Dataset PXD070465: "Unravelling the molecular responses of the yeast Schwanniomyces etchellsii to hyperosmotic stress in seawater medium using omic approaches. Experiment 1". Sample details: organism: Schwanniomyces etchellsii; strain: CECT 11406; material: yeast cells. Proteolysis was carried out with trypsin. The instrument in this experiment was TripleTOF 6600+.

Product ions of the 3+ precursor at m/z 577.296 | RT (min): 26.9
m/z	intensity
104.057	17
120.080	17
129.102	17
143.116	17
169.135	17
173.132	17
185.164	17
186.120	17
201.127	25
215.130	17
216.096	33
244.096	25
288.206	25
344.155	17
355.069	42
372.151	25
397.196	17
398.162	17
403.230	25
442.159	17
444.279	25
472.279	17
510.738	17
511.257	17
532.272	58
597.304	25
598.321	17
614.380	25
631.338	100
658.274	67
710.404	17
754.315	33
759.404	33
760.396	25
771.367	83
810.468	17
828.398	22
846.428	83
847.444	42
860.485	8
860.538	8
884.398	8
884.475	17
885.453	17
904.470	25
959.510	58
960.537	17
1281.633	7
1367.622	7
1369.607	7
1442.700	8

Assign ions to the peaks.
a2 at 216.096 | b2 at 244.096 | y2 at 288.206 | a3 at 344.155 | b3 at 372.151 | y3 at 403.230 | b4-NH3 at 442.159 | y4 at 532.272 | y5 at 631.338 | b6 at 658.274 | y6 at 759.404 | b7 at 771.367 | y7 at 846.428 | y8 at 959.510 | b13 at 1442.700

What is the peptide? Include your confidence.
NEQSQAIISQVEDLR, confident, 99%

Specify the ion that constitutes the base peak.
m/z 631.338 is identified as y5, representing the last 5 residues (VEDLR), charge 1+.

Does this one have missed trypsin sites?
There are none.

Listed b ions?
b2, b3, b6, b7 and b13.